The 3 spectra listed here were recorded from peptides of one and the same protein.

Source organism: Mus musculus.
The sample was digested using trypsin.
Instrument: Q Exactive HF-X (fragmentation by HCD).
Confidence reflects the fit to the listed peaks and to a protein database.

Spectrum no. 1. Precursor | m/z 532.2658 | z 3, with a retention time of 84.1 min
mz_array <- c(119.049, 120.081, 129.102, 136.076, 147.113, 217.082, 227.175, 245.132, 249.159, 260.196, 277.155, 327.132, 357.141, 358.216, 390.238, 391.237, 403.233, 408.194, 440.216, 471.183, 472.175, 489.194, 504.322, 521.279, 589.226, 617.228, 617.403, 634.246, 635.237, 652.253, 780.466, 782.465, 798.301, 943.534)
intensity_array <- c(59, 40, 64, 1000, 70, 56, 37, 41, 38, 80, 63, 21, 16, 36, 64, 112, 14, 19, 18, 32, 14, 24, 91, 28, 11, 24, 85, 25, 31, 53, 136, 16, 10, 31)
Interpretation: TDASNYYYLIMLK
Conf.: 99%
Could also be: none found
Assignments:
m/z 129.102: y1-H2O
m/z 136.076: imm. Y
m/z 147.113: y1
m/z 217.082: b2
m/z 227.175: internal-LI
m/z 245.132: internal-IM
m/z 249.159: internal-YL-CO
m/z 260.196: y2
m/z 277.155: internal-YL
m/z 327.132: internal-YY
m/z 357.141: b4-H2O
m/z 358.216: internal-LIM
m/z 390.238: internal-YLI
m/z 391.237: y3
m/z 440.216: internal-YYL
m/z 471.183: b5-H2O
m/z 489.194: b5
m/z 504.322: y4
m/z 521.279: internal-YLIM
m/z 617.403: y5
m/z 634.246: b6-H2O
m/z 635.237: b6-NH3
m/z 652.253: b6
m/z 780.466: y6
m/z 798.301: b7-NH3
m/z 943.534: y7

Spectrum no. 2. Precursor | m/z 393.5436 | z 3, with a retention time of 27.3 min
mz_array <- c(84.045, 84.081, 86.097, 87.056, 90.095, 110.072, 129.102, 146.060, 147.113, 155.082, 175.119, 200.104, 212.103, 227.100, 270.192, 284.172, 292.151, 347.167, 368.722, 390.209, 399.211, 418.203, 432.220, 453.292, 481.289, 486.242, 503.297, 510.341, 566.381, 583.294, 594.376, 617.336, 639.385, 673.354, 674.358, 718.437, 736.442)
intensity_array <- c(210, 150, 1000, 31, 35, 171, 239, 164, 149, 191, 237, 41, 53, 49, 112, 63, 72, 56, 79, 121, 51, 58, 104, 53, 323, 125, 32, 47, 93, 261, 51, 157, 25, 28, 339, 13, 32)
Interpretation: EAQNPELLHK
Conf.: 99%
Could also be: none found
Assignments:
m/z 84.045: imm. E-H2O
m/z 84.081: imm. K-NH3
m/z 86.097: imm. L/I
m/z 87.056: imm. N
m/z 110.072: imm. H
m/z 129.102: y1-H2O
m/z 147.113: y1
m/z 284.172: y2
m/z 368.722: y6++
m/z 510.341: y4
m/z 639.385: y5
m/z 736.442: y6

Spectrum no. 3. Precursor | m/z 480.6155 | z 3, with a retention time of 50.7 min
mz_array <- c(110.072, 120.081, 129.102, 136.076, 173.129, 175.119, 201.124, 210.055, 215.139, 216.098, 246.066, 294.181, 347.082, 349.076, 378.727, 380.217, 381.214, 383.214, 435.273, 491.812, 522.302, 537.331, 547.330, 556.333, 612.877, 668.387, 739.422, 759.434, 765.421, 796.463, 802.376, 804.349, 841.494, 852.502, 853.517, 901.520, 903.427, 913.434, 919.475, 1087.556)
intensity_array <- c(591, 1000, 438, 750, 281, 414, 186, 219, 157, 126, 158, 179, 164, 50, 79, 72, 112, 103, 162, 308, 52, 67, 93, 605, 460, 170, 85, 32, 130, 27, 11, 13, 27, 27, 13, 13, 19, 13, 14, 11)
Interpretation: NTLELITVRPQR
Conf.: 99%
Could also be: none found
Assignments:
m/z 175.119: y1
m/z 216.098: b2
m/z 378.727: y6++
m/z 435.273: y7++
m/z 491.812: y8++
m/z 547.330: y9-H2O++
m/z 556.333: y4
m/z 612.877: y10++
m/z 739.422: y6-NH3
m/z 852.502: y7-NH3

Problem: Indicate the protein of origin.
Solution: Anillin (Anln, Q8K298).

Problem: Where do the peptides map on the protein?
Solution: EAQNPELLHK (306-315), TDASNYYYLIMLK (822-834), NTLELITVRPQR (1051-1062).

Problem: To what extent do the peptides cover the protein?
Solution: Coverage by residue: 35 of 1121 (3%).